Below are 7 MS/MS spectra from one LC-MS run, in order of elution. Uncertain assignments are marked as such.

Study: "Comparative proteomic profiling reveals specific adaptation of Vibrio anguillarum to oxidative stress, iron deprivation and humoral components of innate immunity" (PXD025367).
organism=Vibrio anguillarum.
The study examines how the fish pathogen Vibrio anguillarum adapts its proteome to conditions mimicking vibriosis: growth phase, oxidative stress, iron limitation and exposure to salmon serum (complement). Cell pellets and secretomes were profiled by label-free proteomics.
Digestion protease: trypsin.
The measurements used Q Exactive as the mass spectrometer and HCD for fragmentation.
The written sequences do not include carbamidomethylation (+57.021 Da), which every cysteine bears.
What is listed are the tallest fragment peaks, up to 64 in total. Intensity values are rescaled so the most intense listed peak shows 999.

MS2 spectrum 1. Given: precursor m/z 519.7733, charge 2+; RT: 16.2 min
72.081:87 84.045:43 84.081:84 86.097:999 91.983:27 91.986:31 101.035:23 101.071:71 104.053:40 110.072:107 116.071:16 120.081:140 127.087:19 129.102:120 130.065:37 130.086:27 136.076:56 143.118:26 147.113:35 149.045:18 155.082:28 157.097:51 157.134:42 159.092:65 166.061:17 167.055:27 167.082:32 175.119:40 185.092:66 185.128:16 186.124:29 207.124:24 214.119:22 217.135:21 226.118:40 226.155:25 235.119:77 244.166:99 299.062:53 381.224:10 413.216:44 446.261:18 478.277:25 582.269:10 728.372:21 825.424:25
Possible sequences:
1. [Carbamyl]-GIPSYPHPK (70%)
Observed mass: 1037.532 Da
Marked peaks:
72.081 87 ?
84.045 43 ?
84.081 84 Imm-K-NH3
86.097 999 Imm-L/I
91.983 27 ?
91.986 31 ?
101.035 23 b1+
101.071 71 ?
104.053 40 ?
110.072 107 Imm-H
116.071 16 ?
120.081 140 ?
127.087 19 ?
129.102 120 y1-H2O+
130.065 37 ?
130.086 27 y1-NH3+
136.076 56 Imm-Y
143.118 26 ?
147.113 35 y1+
149.045 18 ?
155.082 28 ?
157.097 51 internal PS-CO
157.134 42 ?
159.092 65 ?
166.061 17 ?
167.055 27 ?
167.082 32 internal PS-H2O
175.119 40 ?
185.092 66 internal PS
185.128 16 ?
186.124 29 a2+
207.124 24 internal PH-CO
214.119 22 b2+
217.135 21 ?
226.118 40 ?
226.155 25 y2-H2O+
235.119 77 internal PH
244.166 99 y2+
299.062 53 ?
381.224 10 y3+
413.216 44 y7++
446.261 18 ?
478.277 25 y4+
582.269 10 internal PSYPH
728.372 21 y6+
825.424 25 y7+

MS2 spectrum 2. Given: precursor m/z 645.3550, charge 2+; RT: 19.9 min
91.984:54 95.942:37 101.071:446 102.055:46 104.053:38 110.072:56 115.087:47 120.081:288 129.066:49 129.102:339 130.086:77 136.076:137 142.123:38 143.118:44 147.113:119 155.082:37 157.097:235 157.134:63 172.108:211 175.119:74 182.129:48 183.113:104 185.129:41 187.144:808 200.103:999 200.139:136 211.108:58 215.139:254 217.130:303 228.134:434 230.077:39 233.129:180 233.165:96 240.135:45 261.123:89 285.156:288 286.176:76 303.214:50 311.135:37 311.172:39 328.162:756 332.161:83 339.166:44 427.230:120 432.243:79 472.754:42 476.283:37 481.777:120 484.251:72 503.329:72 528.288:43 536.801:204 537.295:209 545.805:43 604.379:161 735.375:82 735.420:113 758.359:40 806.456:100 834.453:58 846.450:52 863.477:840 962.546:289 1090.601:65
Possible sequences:
1. [Carbamyl]-GVQVGAMTSLRK (75%)
Observed mass: 1288.695 Da
Marked peaks:
91.984 54 ?
95.942 37 ?
101.071 446 Imm-Q
102.055 46 ?
104.053 38 Imm-M
110.072 56 ?
115.087 47 ?
120.081 288 ?
129.066 49 internal GA
129.102 339 y1-H2O+
130.086 77 y1-NH3+
136.076 137 ?
142.123 38 ?
143.118 44 ?
147.113 119 y1+
155.082 37 ?
157.097 235 internal VG
157.134 63 ?
172.108 211 a2+
175.119 74 ?
182.129 48 ?
183.113 104 ?
185.129 41 ?
187.144 808 ?
200.103 999 b2+
200.139 136 internal VQ-CO
211.108 58 ?
215.139 254 ?
217.130 303 ?
228.134 434 internal VQ
230.077 39 ?
233.129 180 ?
233.165 96 ?
240.135 45 ?
261.123 89 ?
285.156 288 internal QVG
286.176 76 ?
303.214 50 y2+
311.135 37 b3-NH3+
311.172 39 ?
328.162 756 b3+
332.161 83 ?
339.166 44 ?
427.230 120 b4+
432.243 79 y8++
472.754 42 ?
476.283 37 ?
481.777 120 y9++
484.251 72 b5+
503.329 72 y4+
528.288 43 ?
536.801 204 y10-H2O++
537.295 209 y10-NH3++
545.805 43 y10++
604.379 161 y5+
735.375 82 ?
735.420 113 y6+
758.359 40 ?
806.456 100 y7+
834.453 58 ?
846.450 52 y8-NH3+
863.477 840 y8+
962.546 289 y9+
1090.601 65 y10+

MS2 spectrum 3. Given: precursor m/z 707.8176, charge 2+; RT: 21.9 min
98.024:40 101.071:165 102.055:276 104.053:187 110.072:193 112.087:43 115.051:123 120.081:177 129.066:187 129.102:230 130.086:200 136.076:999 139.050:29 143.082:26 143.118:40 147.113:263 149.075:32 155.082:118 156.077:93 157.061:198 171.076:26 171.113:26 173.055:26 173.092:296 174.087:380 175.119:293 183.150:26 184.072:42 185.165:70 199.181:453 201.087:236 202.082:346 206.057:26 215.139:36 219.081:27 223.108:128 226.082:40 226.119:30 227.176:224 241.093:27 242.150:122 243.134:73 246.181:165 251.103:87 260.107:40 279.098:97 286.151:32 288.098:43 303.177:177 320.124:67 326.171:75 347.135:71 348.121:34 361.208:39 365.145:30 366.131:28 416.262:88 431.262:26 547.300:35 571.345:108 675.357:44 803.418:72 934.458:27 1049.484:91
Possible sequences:
1. NSYDMQQMLQR at M+1 (99%)
Backbone bonds with an ion: 9 of 10
Observed mass: 1413.621 Da (M+1 peak)
Residues whose order the peaks leave open: N1-S2
Marked peaks:
98.024 40 ?
101.071 165 Imm-Q
102.055 276 ?
104.053 187 Imm-M
110.072 193 ?
112.087 43 Imm-R-NH3
115.051 123 ?
120.081 177 ?
129.066 187 ?
129.102 230 ?
130.086 200 ?
136.076 999 Imm-Y
139.050 29 ?
143.082 26 ?
143.118 40 ?
147.113 263 ?
149.075 32 ?
155.082 118 ?
156.077 93 ?
157.061 198 ?
171.076 26 ?
171.113 26 ?
173.055 26 ?
173.092 296 ?
174.087 380 a2+
175.119 293 y1+
183.150 26 ?
184.072 42 b2-H2O+
185.165 70 ?
199.181 453 ?
201.087 236 ?
202.082 346 b2+
206.057 26 ?
215.139 36 ?
219.081 27 ?
223.108 128 ?
226.082 40 ?
226.119 30 ?
227.176 224 ?
241.093 27 ?
242.150 122 ?
243.134 73 ?
246.181 165 ?
251.103 87 ?
260.107 40 ?
279.098 97 ?
286.151 32 y2-NH3+
288.098 43 ?
303.177 177 y2+
320.124 67 ?
326.171 75 ?
347.135 71 b3-H2O+
348.121 34 b3-NH3+
361.208 39 ?
365.145 30 b3+
366.131 28 internal SYD
416.262 88 y3+
431.262 26 ?
547.300 35 y4+
571.345 108 ?
675.357 44 y5+
803.418 72 y6+
934.458 27 y7+
1049.484 91 y8+

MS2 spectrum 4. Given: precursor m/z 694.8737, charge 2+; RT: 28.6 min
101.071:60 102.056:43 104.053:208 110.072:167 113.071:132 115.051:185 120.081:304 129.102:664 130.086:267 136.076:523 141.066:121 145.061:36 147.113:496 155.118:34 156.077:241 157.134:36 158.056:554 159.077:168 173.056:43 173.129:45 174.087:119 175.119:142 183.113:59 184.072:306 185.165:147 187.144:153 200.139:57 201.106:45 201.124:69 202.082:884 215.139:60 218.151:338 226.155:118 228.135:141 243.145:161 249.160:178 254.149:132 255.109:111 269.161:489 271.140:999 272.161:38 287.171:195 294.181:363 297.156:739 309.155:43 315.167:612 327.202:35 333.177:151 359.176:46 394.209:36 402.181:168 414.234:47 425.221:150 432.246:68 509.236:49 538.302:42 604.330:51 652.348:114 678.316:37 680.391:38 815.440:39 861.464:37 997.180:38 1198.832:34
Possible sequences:
1. [Carbamyl]-GTLVNGTVTAVDAK (90%)
Precursor error: +1.5 ppm
Backbone bonds with an ion: 9 of 13
Observed mass: 1387.733 Da
Residues whose order the peaks leave open: G1-T2, G6-V8, T9-A10
Marked peaks:
101.071 60 ?
102.056 43 ?
104.053 208 ?
110.072 167 ?
113.071 132 ?
115.051 185 ?
120.081 304 ?
129.102 664 y1-H2O+
130.086 267 y1-NH3+
136.076 523 ?
141.066 121 ?
145.061 36 ?
147.113 496 y1+
155.118 34 ?
156.077 241 ?
157.134 36 ?
158.056 554 ?
159.077 168 ?
173.056 43 ?
173.129 45 ?
174.087 119 a2+
175.119 142 ?
183.113 59 ?
184.072 306 b2-H2O+
185.165 147 ?
187.144 153 ?
200.139 57 y2-H2O+
201.106 45 ?
201.124 69 y2-NH3+
202.082 884 b2+
215.139 60 ?
218.151 338 y2+
226.155 118 ?
228.135 141 ?
243.145 161 ?
249.160 178 ?
254.149 132 internal VTA-H2O
255.109 111 ?
269.161 489 ?
271.140 999 internal VNG
272.161 38 internal VTA
287.171 195 a3+
294.181 363 ?
297.156 739 b3-H2O+
309.155 43 ?
315.167 612 b3+
327.202 35 internal LVN
333.177 151 y3+
359.176 46 ?
394.209 36 ?
402.181 168 ?
414.234 47 b4+
425.221 150 ?
432.246 68 y4+
509.236 49 ?
538.302 42 ?
604.330 51 y6+
652.348 114 ?
678.316 37 ?
680.391 38 ?
815.440 39 ?
861.464 37 y9+
997.180 38 ?
1198.832 34 ?

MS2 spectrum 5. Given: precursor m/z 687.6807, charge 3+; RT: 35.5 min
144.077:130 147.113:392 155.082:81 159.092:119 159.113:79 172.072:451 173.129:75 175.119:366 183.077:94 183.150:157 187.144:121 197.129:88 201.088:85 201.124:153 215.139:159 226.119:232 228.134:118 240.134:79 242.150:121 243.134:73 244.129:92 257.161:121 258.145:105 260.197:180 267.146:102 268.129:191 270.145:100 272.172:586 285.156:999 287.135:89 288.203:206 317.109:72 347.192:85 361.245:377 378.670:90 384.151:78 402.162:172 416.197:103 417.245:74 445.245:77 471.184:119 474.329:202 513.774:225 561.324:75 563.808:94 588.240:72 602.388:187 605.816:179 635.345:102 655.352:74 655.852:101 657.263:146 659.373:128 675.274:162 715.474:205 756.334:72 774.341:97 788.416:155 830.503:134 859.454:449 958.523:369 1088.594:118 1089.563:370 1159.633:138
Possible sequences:
1. [Carbamyl]-DKDWSVQAGSNDLQITLK (80%)
Observed mass: 2060.020 Da
Marked peaks:
144.077 130 ?
147.113 392 y1+
155.082 81 ?
159.092 119 Imm-W
159.113 79 ?
172.072 451 ?
173.129 75 ?
175.119 366 ?
183.077 94 ?
183.150 157 ?
187.144 121 ?
197.129 88 ?
201.088 85 ?
201.124 153 ?
215.139 159 ?
226.119 232 ?
228.134 118 ?
240.134 79 ?
242.150 121 ?
243.134 73 ?
244.129 92 ?
257.161 121 ?
258.145 105 ?
260.197 180 y2+
267.146 102 ?
268.129 191 ?
270.145 100 ?
272.172 586 ?
285.156 999 ?
287.135 89 b2+
288.203 206 ?
317.109 72 internal SND
347.192 85 ?
361.245 377 y3+
378.670 90 b6-H2O++
384.151 78 b3-H2O+
402.162 172 b3+
416.197 103 ?
417.245 74 ?
445.245 77 ?
471.184 119 ?
474.329 202 y4+
513.774 225 ?
561.324 75 ?
563.808 94 ?
588.240 72 b4+
602.388 187 y5+
605.816 179 ?
635.345 102 y12-H2O++
655.352 74 ?
655.852 101 ?
657.263 146 b5-H2O+
659.373 128 ?
675.274 162 b5+
715.474 205 y6+
756.334 72 b6-H2O+
774.341 97 b6+
788.416 155 ?
830.503 134 y7+
859.454 449 ?
958.523 369 ?
1088.594 118 y10+
1089.563 370 ?
1159.633 138 y11+

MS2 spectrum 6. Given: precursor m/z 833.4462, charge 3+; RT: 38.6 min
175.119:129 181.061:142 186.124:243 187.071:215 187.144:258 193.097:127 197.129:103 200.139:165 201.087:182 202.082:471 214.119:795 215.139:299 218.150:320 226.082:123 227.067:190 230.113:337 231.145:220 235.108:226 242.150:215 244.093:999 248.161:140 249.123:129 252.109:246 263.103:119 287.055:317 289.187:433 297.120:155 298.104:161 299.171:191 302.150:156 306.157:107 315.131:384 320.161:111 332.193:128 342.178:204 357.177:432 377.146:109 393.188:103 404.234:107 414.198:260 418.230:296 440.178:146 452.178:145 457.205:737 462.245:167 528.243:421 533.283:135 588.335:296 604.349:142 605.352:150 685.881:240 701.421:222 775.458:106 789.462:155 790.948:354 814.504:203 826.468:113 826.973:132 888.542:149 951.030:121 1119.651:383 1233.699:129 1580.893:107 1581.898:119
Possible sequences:
1. [Carbamyl]-GIQDAATFAPLHNPAHIIGIEAAK (90%)
Precursor error: +3.6 ppm
Backbone bonds with an ion: 15 of 23
Observed mass: 2497.317 Da
Residues whose order the peaks leave open: G1-I2, A6-F8, P10-L11, P14-H16, G19-I20, A23-K24
Marked peaks:
175.119 129 ?
181.061 142 ?
186.124 243 a2+
187.071 215 ?
187.144 258 ?
193.097 127 ?
197.129 103 ?
200.139 165 y2-H2O+
201.087 182 ?
202.082 471 ?
214.119 795 b2+
215.139 299 ?
218.150 320 y2+
226.082 123 ?
227.067 190 ?
230.113 337 ?
231.145 220 ?
235.108 226 ?
242.150 215 ?
244.093 999 ?
248.161 140 ?
249.123 129 ?
252.109 246 ?
263.103 119 ?
287.055 317 ?
289.187 433 y3+
297.120 155 ?
298.104 161 ?
299.171 191 ?
302.150 156 internal ATF-H2O
306.157 107 internal PAH
315.131 384 internal QDA
320.161 111 internal ATF
332.193 128 ?
342.178 204 b3+
357.177 432 internal IQD
377.146 109 ?
393.188 103 ?
404.234 107 ?
414.198 260 ?
418.230 296 y4+
440.178 146 b4-NH3+
452.178 145 ?
457.205 737 b4+
462.245 167 internal PLHN
528.243 421 b5+
533.283 135 ?
588.335 296 y6+
604.349 142 ?
605.352 150 ?
685.881 240 y13++
701.421 222 y7+
775.458 106 ?
789.462 155 ?
790.948 354 y15++
814.504 203 y8+
826.468 113 y16++
826.973 132 y16++ isotope
888.542 149 ?
951.030 121 ?
1119.651 383 y11+
1233.699 129 y12+
1580.893 107 y15+
1581.898 119 y15+ isotope

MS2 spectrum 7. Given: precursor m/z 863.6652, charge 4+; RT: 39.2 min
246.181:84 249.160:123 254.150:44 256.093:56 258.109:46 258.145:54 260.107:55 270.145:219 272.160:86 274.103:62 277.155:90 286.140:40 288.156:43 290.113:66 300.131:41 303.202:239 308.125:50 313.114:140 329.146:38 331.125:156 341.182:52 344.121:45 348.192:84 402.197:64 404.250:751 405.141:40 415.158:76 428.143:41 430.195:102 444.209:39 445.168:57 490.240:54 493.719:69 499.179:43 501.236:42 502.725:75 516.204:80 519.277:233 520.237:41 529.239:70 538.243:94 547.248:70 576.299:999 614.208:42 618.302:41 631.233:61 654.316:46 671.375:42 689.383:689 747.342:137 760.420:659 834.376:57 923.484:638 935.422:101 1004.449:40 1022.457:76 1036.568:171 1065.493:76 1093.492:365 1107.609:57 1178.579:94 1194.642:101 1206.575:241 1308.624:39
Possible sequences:
1. FADRQESTSAITDNNADGYSLSAIYAIGDTGVK at M+1 (85%)
2. FADRQESTSAITDNN[Deamidated]ADGYSLSAIYAIGDTGVK (5%)
3. FADRQESTSAITDN[Deamidated]NADGYSLSAIYAIGDTGVK (5%)
Backbone bonds with an ion: 20 of 32
Observed mass: 3450.632 Da (M+1 peak)
Residues whose order the peaks leave open: F1-R4, D13-L21, V32-K33
Marked peaks under the best match:
246.181 84 y2+
249.160 123 internal IY-CO
254.150 44 internal SAI-H2O
256.093 56 internal GDT-H2O
258.109 46 internal QE
258.145 54 internal TGV
260.107 55 ?
270.145 219 internal SLS-H2O
272.160 86 internal SAI
274.103 62 internal GDT
277.155 90 internal IY
286.140 40 internal IGD
288.156 43 internal SLS
290.113 66 internal GYS-H2O
300.131 41 internal NNA
303.202 239 y3+
308.125 50 internal GYS
313.114 140 internal TDN-H2O
329.146 38 ?
331.125 156 internal TDN
341.182 52 ?
344.121 45 internal DNN
348.192 84 internal AIY
402.197 64 ?
404.250 751 y4+
405.141 40 ?
415.158 76 internal DNNA
428.143 41 ?
430.195 102 ?
444.209 39 internal ITDN
445.168 57 internal TDNN
490.240 54 b4+
493.719 69 ?
499.179 43 ?
501.236 42 ?
502.725 75 b9-H2O++
516.204 80 ?
519.277 233 y5+
520.237 41 ?
529.239 70 internal DRQE
538.243 94 b10-H2O++
547.248 70 b10++
576.299 999 y6+
614.208 42 ?
618.302 41 b5+
631.233 61 ?
654.316 46 b12++
671.375 42 y7-H2O+
689.383 689 y7+
747.342 137 b6+
760.420 659 y8+
834.376 57 b7+
923.484 638 y9+
935.422 101 b8+
1004.449 40 b9-H2O+
1022.457 76 b9+
1036.568 171 y10+
1065.493 76 a10+
1093.492 365 b10+
1107.609 57 y11+
1178.579 94 a11+
1194.642 101 y12+
1206.575 241 b11+
1308.624 39 ?